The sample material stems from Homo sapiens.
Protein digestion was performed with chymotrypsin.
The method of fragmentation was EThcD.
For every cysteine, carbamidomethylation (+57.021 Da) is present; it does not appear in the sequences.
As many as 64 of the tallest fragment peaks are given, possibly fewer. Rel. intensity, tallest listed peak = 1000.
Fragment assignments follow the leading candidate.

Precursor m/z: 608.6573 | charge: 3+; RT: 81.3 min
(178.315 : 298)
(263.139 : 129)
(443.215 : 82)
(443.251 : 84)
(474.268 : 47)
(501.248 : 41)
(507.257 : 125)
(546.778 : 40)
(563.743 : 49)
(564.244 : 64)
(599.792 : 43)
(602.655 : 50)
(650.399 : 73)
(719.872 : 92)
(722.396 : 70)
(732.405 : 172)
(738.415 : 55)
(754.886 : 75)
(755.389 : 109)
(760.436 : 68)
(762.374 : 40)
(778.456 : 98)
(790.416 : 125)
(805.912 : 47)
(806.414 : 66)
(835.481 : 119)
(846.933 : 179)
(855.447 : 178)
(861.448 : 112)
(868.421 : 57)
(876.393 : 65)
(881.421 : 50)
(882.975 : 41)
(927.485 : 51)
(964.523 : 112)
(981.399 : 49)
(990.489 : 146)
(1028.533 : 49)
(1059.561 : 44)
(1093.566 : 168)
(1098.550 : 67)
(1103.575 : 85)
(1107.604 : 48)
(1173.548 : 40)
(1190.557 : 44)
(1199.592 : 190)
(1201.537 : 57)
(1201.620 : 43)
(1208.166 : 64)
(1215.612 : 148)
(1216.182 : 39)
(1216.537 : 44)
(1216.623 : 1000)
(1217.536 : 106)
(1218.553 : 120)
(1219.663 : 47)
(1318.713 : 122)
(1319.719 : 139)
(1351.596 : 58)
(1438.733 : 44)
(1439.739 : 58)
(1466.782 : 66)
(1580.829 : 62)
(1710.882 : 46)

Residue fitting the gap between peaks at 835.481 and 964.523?
The gap equals 129.042 and corresponds to glutamate (E), which has a residue mass of 129.043.

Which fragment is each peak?
738.415 y7, 1710.882 y15, 722.396 z7, 835.481 z8, 964.523 z9, 1093.566 z10, 1318.713 z12, 790.416 z14^2, 846.933 b15^2, 507.257 c4, 732.405 c6, 861.448 c7, 990.489 c8, 1103.575 c9, 1438.733 c12, 719.872 c12^2, 755.389 c13^2, 805.912 c14^2, 855.447 c15^2, 1319.719 z12+H, 1466.782 z13+H, 1580.829 z14+H, 602.655 precursor-H2O^3, 806.414 c14^2+i, 1439.739 c12+i

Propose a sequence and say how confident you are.
LDNFKPEELHPTATVL, secure, 99%

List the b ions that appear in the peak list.
b15.